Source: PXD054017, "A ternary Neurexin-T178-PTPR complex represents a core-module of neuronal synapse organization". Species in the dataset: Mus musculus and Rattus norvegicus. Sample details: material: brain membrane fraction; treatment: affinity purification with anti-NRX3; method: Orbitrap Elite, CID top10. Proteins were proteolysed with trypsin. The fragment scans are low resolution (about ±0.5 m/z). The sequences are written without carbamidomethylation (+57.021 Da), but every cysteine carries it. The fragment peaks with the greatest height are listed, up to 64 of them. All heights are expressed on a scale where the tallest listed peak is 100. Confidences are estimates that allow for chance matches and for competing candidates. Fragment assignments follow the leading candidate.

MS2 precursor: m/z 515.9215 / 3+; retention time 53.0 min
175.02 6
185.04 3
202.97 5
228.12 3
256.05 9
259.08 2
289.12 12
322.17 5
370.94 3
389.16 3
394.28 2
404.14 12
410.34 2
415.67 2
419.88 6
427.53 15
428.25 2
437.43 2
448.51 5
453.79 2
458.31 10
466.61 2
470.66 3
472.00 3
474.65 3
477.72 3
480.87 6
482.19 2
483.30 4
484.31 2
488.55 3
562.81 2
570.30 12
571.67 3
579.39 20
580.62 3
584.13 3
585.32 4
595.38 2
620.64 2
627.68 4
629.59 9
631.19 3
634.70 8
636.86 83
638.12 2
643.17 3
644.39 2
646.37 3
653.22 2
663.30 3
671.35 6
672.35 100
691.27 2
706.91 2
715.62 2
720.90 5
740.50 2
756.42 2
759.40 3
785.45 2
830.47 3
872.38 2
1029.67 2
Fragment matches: 185.04 (b2-H2O+), 202.97 (b2+), 256.05 (b3-H2O+), 289.12 (y3+), 389.16 (b4+), 404.14 (y4+), 458.31 (y8++), 570.30 (y10-H2O++), 579.39 (y10++), 629.59 (b11++), 631.19 (b6+), 636.86 (y11++), 646.37 (y6+), 672.35 (y12++), 759.40 (y7+)
Proposed peptide: DSADT[+27.9949]LRLELDGGR (85%); something unlisted (15%)
PTMs: formylation on T5; Molecular formula: C62H104N20O26; Observed mass: 1544.743 Da; Order taken from the database: D1-S2, T5-L6, E9-L10, G12-R14